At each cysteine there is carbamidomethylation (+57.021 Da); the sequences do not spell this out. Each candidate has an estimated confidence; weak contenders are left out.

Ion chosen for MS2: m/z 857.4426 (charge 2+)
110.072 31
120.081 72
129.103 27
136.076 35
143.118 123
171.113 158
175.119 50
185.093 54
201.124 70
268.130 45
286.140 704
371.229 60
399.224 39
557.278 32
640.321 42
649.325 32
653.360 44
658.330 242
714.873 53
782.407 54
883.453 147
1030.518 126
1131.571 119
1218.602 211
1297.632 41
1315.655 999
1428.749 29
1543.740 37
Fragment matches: immonium F at 120.081, immonium Y at 136.076, a2 at 143.118, b2 at 171.113, y1 at 175.119, int(PS) at 185.093, b3-H2O at 268.130, b3 at 286.140, a4 at 371.229, b4 at 399.224, y9-H2O^2 at 557.278, y11-H2O^2 at 649.325, y5 at 653.360, y11^2 at 658.330, y12^2 at 714.873, y6 at 782.407, y7 at 883.453, y8 at 1030.518, y9 at 1131.571, y10 at 1218.602, y11 at 1315.655, y12 at 1428.749
Leading candidate: GLDLPSTFTETTLYR (0.99)
PTMs: none; Theoretical neutral mass: 1712.8621 Da; Protein: Thyroglobulin (TG, P01266); Protein's organism: Homo sapiens; Order not fixed by the main ion series: G1-L2, T11-Y14

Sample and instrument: Organism: Homo sapiens. Peptides were fragmented with HCD.